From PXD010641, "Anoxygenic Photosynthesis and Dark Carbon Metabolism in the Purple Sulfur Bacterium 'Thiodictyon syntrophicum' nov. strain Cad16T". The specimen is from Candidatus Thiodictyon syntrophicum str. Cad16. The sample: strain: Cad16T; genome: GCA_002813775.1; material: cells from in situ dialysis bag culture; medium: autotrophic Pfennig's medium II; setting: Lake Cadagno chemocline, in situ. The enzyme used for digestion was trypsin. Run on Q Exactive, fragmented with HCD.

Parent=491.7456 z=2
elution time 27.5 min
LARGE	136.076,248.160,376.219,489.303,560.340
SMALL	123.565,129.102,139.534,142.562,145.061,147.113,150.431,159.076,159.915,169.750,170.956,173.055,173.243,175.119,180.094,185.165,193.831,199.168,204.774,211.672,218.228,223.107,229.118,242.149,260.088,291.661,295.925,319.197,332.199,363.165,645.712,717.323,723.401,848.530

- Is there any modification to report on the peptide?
  None.

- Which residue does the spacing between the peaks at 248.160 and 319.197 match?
  Subtraction gives 71.037, which matches the residue mass of alanine (A) (71.037).

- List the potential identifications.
  * DGSYALGATK (prob. 99%)

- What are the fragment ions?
  y1-H2O at 129.102, imm. Y at 136.076, a2 at 145.061, y1 at 147.113, b2 at 173.055, int ALG at 242.149, y2 at 248.160, b3 at 260.088, y3 at 319.197, y4 at 376.219, y5 at 489.303, y6 at 560.340, b8-H2O at 717.323, y7 at 723.401